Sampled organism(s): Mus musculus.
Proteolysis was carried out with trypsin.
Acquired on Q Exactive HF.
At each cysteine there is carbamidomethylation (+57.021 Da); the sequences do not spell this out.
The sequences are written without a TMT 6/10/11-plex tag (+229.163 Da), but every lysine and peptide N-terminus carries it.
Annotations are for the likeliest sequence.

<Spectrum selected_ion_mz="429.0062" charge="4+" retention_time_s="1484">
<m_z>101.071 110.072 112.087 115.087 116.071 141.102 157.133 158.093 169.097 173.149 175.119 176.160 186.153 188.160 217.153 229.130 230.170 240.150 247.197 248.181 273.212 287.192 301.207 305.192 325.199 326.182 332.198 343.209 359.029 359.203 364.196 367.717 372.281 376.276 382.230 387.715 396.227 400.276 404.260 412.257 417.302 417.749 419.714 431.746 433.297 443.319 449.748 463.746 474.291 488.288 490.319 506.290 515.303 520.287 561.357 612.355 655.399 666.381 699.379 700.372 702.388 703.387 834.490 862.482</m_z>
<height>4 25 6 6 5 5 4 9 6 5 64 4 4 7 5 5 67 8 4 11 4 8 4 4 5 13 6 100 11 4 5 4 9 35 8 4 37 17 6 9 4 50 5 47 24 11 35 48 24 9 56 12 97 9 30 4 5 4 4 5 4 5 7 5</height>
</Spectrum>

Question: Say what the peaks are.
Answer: 110.072 is imm(H); 112.087 is imm(R-NH3); 217.153 is y2++; 230.170 is whole tag; 364.196 is b4++; 376.276 is y1; 419.714 is b6-NH3++; 433.297 is y2; 463.746 is b7++; 490.319 is y3; 520.287 is b8++; 561.357 is y4; 862.482 is b7-CH4SO

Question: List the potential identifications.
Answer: {"RM[Oxidation]GHAGAIIAGGK": "99%"}

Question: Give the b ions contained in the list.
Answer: b4, b7 and b8.

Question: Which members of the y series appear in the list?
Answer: y1, y2, y3 and y4.